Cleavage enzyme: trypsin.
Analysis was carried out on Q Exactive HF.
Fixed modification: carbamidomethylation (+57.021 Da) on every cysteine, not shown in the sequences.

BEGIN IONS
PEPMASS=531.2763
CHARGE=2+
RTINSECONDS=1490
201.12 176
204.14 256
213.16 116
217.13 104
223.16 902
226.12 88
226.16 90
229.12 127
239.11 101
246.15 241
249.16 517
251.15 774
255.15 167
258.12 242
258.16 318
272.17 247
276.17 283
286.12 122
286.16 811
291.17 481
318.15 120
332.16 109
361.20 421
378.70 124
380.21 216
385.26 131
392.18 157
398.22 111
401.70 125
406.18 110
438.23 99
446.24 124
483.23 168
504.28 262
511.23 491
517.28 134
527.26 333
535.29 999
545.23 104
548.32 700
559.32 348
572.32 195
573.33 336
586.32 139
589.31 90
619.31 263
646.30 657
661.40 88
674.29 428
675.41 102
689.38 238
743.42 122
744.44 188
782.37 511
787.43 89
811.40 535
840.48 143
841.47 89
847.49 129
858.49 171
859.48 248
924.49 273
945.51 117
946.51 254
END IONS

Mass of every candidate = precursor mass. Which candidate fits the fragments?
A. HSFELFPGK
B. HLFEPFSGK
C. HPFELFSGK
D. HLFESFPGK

Option B. b and y ions that find a matching peak: 2 for A, 9 for B, 6 for C and 7 for D.

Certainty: 99%
Ions assigned: y5 535.29, a2 223.16, b2 251.15, y7 811.40, y3 291.17, b4 527.26, y8 924.49, y2 204.14, b3-H2O 380.21, y5-H2O 517.28, b3 398.22, internal PFS 332.16, y4 438.23